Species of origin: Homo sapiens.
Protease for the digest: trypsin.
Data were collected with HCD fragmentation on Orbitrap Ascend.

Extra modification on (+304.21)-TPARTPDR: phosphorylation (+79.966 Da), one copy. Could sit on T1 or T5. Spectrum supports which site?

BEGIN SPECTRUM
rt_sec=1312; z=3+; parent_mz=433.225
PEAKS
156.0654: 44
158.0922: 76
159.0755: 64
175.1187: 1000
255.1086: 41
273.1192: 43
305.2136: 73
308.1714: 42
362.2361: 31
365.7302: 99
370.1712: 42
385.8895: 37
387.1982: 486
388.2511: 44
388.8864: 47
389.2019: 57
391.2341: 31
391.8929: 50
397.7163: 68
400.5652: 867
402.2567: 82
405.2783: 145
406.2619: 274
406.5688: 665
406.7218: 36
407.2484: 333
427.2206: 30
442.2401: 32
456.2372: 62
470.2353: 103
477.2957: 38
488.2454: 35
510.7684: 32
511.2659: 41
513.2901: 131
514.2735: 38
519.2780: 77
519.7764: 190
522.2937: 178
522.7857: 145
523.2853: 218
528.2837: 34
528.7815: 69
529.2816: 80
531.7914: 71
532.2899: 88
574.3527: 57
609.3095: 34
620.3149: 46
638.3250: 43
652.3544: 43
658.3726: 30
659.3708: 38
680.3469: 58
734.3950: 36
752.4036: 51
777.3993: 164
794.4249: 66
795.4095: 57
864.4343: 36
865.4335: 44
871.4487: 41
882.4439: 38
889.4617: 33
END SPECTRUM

On the basis of b4^2 at 365.7302, b1 at 406.2619 and b3 at 574.3527, the site that fits is T5, not T1. The site is T5, and the peptide is written (+304.21)-TPART(+79.97)PDR.

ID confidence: 99%
Peaks accounted for: 175.12 is y1; 387.20 is y3; 406.26 is b1; 574.35 is b3; 365.73 is b4^2; 456.24 is b5^2; 158.09 is y1-17; 273.12 is y2-17; 370.17 is y3-17; 470.24 is y4-98; 794.42 is y7-98; 397.72 is y7-98^2; 407.25 is b5-98^2; 513.29 is b7-98^2; 400.57 is precursor-98^3; 427.22 is precursor-18^3; 305.21 is intact tag